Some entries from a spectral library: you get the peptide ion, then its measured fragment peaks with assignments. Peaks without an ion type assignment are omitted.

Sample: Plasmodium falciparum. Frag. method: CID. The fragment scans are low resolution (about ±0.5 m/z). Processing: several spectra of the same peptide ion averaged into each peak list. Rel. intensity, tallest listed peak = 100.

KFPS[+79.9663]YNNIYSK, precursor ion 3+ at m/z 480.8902
```text
276.2: 13 [b2]
312.9: 6 [y5++]
369.7: 4 [y6++]
397.2: 97 [y3]
398.2: 10 [y3 iso1]
417.2: 20 [b7-H3PO4++]
451.3: 5 [y7++]
473.8: 100 [b8-H3PO4++]
510.4: 16 [y4]
511.3: 4 [y4 iso1]
522.9: 48 [b8++]
583.2: 10 [y9++]
604.4: 4 [b9++]
605.4: 6 [b5-H3PO4]
624.4: 15 [y5]
703.3: 4 [b5]
833.5: 6 [b7-H3PO4]
```
Estimated confidence: 99%